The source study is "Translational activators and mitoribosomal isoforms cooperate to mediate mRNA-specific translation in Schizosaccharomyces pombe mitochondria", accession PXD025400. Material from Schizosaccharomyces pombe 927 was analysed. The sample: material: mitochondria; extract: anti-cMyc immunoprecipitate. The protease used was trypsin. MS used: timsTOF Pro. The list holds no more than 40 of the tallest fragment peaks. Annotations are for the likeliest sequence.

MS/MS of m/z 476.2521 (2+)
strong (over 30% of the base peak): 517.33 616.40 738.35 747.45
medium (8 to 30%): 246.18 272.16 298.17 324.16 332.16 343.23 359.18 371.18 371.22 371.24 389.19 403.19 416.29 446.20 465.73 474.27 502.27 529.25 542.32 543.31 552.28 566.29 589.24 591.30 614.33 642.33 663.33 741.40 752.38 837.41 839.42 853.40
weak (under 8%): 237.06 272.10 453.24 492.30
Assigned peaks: 246.18 y2, 416.29 y4, 517.33 y5, 616.40 y6, 747.45 y7, 272.10 b3-CH4SO, 371.18 b4-CH4SO, 529.25 b6-CH4SO, 642.33 b7-CH4SO, 272.16 internal TGI, 332.16 internal MVT, 389.19 internal MVTG
Proposed peptide: GM(+15.99)MVTGIVK (0.95)
Modified residues: oxidation on M2
Calculated mass: 950.4929 Da
Precursor error: -3.4 ppm
Source protein: Uncharacterized membrane protein C16E9.09c (SPBC16E9.09c, O14324)
Position in protein: 39-47
Stretches of unproven order: G1-M2, G6-I7, V8-K9